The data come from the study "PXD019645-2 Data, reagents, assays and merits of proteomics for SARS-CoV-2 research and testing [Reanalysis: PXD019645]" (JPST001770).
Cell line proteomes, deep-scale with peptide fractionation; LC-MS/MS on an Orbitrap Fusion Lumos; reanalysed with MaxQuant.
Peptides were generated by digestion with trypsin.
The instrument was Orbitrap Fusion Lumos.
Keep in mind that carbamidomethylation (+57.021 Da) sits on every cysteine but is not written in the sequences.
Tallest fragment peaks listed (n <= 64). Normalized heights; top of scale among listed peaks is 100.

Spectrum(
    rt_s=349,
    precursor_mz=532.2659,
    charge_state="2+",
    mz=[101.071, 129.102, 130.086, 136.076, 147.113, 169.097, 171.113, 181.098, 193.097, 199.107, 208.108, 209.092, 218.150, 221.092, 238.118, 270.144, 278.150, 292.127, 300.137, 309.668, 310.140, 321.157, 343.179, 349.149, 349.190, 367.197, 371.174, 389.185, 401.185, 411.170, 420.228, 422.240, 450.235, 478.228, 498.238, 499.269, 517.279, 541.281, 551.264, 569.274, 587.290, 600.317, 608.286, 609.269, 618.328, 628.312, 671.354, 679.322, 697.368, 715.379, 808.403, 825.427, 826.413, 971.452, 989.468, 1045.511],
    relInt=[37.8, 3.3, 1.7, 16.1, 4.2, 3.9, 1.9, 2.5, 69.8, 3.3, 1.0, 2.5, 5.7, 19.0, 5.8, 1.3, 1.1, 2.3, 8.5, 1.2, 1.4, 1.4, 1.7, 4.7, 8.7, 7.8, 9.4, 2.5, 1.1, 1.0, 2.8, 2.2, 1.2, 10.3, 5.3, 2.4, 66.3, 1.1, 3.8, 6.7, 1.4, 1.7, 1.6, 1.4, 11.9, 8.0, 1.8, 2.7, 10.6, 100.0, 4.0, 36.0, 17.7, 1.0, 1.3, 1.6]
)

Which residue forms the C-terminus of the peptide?
Residue: lysine (K).

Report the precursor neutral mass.
The value is 1062.517 Da, the product of (m/z − 1.00728) and 2.

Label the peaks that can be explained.
147.113 y1+, 218.150 y2+, 349.190 y3+, 420.228 y4+, 517.279 y5+, 618.328 y6+, 309.668 y6++, 715.379 y7+, 221.092 b2+, 349.149 b3+, 129.102 y1-H2O+, 130.086 y1-NH3+, 600.317 y6-H2O+, 697.368 y7-H2O+, 825.427 y8-H2O+, 826.413 y8-NH3+, 989.468 y9-NH3+, 193.097 a2+, 321.157 a3+, 169.097 internal-PA, 171.113 internal-PT-CO, 181.098 internal-PT-H2O, 199.107 internal-PT, 270.144 internal-TPA, 292.127 internal-YQ, 300.137 internal-PAM, 367.197 internal-PTPA, 371.174 internal-PAMA, 389.185 internal-YQP, 401.185 internal-TPAM, 498.238 internal-PTPAM, 569.274 internal-PTPAMA, 101.071 immonium Q, 136.076 immonium Y

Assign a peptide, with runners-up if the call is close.
GYQPTPAMAK
Reliability: 0.99

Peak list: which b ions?
b2 and b3.

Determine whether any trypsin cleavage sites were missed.
No missed cleavages.

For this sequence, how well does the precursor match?
The computed m/z is 532.2657; the error is therefore +0.4 ppm.